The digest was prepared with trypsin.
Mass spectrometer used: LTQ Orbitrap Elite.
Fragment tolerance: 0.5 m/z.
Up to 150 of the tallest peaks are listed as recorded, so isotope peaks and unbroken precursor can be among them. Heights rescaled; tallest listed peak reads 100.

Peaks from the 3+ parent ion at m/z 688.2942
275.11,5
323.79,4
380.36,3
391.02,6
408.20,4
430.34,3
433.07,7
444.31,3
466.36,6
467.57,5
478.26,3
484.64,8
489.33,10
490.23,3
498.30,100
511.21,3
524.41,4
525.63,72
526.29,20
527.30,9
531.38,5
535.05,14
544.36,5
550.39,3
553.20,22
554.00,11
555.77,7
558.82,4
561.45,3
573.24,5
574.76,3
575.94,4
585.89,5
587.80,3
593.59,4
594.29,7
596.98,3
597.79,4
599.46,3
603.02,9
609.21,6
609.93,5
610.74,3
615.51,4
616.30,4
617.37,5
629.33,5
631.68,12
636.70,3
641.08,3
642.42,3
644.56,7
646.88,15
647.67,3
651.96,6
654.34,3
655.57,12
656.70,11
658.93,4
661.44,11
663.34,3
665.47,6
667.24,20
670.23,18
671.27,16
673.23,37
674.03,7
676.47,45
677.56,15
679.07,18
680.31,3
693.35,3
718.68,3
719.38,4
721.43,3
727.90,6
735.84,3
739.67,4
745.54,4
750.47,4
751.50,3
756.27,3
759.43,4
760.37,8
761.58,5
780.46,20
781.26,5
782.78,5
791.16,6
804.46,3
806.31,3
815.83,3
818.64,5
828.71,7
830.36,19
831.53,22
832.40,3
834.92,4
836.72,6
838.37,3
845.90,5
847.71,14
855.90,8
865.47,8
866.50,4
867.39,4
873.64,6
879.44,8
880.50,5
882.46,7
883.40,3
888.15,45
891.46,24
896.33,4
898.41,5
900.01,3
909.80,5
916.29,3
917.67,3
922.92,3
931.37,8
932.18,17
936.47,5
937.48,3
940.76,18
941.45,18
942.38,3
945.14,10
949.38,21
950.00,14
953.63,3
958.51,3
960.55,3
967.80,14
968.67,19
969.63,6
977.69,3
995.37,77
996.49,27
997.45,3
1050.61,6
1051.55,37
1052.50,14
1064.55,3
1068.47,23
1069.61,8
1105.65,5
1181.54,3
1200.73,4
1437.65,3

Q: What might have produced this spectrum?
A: QC(+57.02)PRPAGDADPC(+57.02)EKESVM(+15.99)
Conf.: firm, 99%

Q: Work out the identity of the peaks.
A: y5 609.21, y7 +C(+57.02)E 898.41, y8 +P 995.37, y8++ 498.30, y10 +AD 1181.54, y16++ 888.15, y17++ +C(+57.02) 967.80, b8 882.46, b10 +AD 1068.47, b10++ 535.05, b17++ 949.38, y15-H2O++ 830.36, b8-NH3 865.47, b10-H2O++ 525.63, b8-NH3 M+1 866.50, b8 M+1 883.40, y8 M+1 996.49, b10 M+1 1069.61

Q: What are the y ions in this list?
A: y5, y7, y8, y10, y16 and y17.

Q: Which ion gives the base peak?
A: The ion at m/z 498.30 is y8++, corresponding to the last 8 residues (PCEKESVM), charge 2+.

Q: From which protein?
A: Amino acid transporter (SLC1A5, K7ZSN9), residues 527 to 544.